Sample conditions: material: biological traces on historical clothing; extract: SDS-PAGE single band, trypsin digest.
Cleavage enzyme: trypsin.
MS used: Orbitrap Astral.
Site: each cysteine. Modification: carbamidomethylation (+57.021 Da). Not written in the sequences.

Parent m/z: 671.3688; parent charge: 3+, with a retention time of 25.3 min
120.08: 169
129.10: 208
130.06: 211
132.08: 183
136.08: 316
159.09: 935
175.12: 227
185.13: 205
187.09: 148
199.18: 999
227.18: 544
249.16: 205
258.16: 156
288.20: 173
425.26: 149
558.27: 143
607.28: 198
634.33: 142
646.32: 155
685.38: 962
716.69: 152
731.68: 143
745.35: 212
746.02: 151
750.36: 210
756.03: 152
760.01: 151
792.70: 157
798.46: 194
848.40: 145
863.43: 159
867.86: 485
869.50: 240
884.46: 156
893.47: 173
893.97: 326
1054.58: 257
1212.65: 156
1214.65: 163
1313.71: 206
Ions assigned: 136.08 -> immonium Y; 175.12 -> y1; 185.13 -> internal-LA; 199.18 -> a2; 227.18 -> b2; 288.20 -> y2; 425.26 -> y3; 685.38 -> y5; 798.46 -> y6; 869.50 -> y7; 884.46 -> y17-H2O^2; 893.47 -> y17^2; 893.97 -> y17^2+i; 1054.58 -> y9; 1212.65 -> y11; 1313.71 -> y12
Shortlist:
1. LLASSNLTGTGQALPYHLR (confidence 99%)
Theoretical neutral mass: 2011.0851 Da
Precursor error: -0.2 ppm
Neutral mass: 2011.085 Da
Order not shown by the fragments: A3-L7, G9-T10, G11-Q12, P15-Y16